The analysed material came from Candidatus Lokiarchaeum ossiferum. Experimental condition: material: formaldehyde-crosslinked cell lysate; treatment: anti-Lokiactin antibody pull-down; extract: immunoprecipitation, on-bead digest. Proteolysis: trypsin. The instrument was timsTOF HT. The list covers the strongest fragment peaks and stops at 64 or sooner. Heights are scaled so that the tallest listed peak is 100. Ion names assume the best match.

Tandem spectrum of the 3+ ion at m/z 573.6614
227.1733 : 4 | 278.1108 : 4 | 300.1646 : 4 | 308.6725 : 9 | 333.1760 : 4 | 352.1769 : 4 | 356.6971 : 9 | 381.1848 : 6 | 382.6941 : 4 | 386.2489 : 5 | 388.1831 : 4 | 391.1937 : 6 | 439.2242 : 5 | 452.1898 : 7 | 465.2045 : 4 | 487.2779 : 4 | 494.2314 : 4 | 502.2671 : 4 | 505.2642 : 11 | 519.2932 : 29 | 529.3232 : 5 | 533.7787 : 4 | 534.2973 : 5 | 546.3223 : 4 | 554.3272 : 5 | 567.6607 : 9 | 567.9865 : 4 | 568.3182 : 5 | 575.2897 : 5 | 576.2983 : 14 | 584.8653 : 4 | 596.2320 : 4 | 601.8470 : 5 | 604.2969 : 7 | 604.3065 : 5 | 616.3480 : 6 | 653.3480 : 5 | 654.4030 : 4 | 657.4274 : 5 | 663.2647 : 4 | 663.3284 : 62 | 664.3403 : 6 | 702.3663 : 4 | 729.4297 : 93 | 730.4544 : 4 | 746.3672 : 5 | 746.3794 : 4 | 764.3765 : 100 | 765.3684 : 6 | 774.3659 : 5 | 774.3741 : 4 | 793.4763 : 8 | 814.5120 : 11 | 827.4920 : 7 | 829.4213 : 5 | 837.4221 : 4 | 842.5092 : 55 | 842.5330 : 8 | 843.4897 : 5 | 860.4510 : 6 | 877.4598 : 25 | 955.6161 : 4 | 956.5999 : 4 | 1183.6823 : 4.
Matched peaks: 333.1760: y3, 505.2642: y5, 576.2983: y6, 663.3284: y7, 764.3765: y8, 382.6941: y8²⁺, 877.4598: y9, 519.2932: b4, 616.3480: b5, 308.6725: b5²⁺, 729.4297: b6, 842.5092: b7, 746.3672: y8-H2O, 860.4510: y9-NH3, 502.2671: b4-NH3, 300.1646: b5-NH3²⁺, 567.6607: precursor-H2O³⁺, 567.9865: precursor-NH3³⁺, 227.1733: int LI, 278.1108: int YN, 568.3182: precursor-NH3³⁺ M+1
Best hit: KYNIPLILTSAATGEK
Probability: 99%
Mods: none; Precursor error: +0.5 ppm; Matched intensity: 68%; Cleavages seen: 9 of 15; Species: Candidatus Lokiarchaeum; Neutral mass: 1717.962 Da; Order not shown by the fragments: K1-I4, A12-T13, G14-K16